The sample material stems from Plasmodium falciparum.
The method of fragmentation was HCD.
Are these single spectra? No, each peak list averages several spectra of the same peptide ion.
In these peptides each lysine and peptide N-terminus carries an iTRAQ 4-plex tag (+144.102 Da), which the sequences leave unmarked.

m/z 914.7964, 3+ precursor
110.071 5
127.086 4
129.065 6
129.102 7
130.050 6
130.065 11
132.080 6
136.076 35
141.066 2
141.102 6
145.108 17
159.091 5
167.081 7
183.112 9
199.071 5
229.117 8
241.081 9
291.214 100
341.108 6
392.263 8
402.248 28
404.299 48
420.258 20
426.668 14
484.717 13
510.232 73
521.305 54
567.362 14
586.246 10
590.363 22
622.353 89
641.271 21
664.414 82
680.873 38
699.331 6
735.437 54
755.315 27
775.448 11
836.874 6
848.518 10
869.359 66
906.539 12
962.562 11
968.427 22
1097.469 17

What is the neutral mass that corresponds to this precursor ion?
2741.367 Da, the result of (m/z minus 1.00728) times 3.

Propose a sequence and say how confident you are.
YSDMNNVEVLLNEDNLLTTEK
ID confidence: 99%

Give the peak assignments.
* 291.214 = y1+
* 622.353 = y4+
* 510.232 = b3+
* 869.359 = b6+
* 735.437 = y5+
* 521.305 = y3+
* 136.076 = Y immonium
* 402.248 = y2-H2O+
* 755.315 = b5+
* 968.427 = b7+
* 641.271 = b4+
* 420.258 = y2+
* 1097.469 = b8+
* 145.108 = intact tag
* 962.562 = y7+
* 848.518 = y6+
* 229.117 = internal VE

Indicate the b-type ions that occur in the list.
b3, b4, b5, b6, b7 and b8.